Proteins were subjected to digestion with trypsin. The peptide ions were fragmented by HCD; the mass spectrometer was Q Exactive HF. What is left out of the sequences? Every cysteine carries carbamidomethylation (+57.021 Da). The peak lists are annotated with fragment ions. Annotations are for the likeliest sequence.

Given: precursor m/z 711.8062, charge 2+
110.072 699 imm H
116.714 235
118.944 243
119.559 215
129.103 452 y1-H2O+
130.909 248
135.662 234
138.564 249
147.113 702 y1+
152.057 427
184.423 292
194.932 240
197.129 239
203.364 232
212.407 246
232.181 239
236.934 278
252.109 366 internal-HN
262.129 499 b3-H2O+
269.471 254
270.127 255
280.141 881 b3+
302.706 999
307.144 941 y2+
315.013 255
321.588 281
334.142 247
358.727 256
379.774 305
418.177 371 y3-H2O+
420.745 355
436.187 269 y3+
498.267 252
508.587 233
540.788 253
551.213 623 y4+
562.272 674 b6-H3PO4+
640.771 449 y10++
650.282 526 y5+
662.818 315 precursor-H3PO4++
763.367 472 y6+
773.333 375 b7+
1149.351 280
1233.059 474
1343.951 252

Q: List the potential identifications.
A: AAHNS(ph)VIVDECK (confident, 99%)

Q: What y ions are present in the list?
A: y1, y2, y3, y4, y5, y6 and y10.

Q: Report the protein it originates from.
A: Excitatory amino acid transporter 2 (SLC1A2, P43004), residues 540 to 551.

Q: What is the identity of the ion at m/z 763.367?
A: The m/z 763.367 peak is y6+, meaning the last 6 residues (IVDECK), charge 1+.

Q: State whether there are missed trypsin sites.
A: Count: 0.